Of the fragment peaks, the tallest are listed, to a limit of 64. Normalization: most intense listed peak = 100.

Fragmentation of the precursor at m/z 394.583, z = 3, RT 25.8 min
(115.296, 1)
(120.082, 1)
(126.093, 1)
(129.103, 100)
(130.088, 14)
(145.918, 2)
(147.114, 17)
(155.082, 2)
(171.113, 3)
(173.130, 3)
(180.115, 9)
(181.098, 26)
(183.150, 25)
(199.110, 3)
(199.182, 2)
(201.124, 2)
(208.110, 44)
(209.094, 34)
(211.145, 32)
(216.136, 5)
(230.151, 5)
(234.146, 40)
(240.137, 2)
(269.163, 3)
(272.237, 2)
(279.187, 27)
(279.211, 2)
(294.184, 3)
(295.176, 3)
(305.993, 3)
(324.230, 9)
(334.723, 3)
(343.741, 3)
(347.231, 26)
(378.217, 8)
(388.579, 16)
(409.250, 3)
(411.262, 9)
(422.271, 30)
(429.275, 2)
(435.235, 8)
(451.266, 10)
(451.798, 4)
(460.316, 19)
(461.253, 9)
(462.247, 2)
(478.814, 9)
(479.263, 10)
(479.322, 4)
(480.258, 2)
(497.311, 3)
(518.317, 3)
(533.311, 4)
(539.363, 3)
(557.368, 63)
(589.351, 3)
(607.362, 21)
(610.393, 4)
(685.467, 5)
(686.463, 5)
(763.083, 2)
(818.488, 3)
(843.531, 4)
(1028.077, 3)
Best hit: QPIGTKPLISK
Confidence in the match: 99%
PTMs: none; Molecular formula: C54H96N14O15; Calculated monoisotopic mass: 1180.7180 Da; Bonds covered: 8 of 10; Protein: Four and a half LIM domains protein 5 (FHL5, Q5TD97); Protein positions: 135-145; Species: Homo sapiens; Residues whose order the peaks leave open: Q1-P2, G4-T5
Fragment assignments: y1 at 147.114, y2 at 234.146, y3 at 347.231, y4 at 460.316, y5 at 557.368, y5++ at 279.187, y6 at 685.467, y8 at 843.531, y8++ at 422.271, y9++ at 478.814, b10++ at 518.317, y1-H2O at 129.103, y1-NH3 at 130.088, y2-H2O at 216.136, y5-H2O at 539.363, y6-NH3++ at 334.723, b2-H2O at 208.110, b2-NH3 at 209.094, b4-H2O at 378.217, b5-H2O at 479.263, b6-H2O at 607.362, b8-NH3 at 818.488, b8-H2O++ at 409.250, parent-H2O+++ at 388.579, internal IG at 171.113, internal IS-CO at 173.130, internal PI-CO at 183.150, internal IS at 201.124, internal PI at 211.145, internal TK at 230.151, internal PLI at 324.230, internal PLIS at 411.262, internal PIGTK at 497.311

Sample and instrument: Material from Homo sapiens was analysed. The proteins underwent trypsin digestion. For these spectra the fragmentation method was HCD.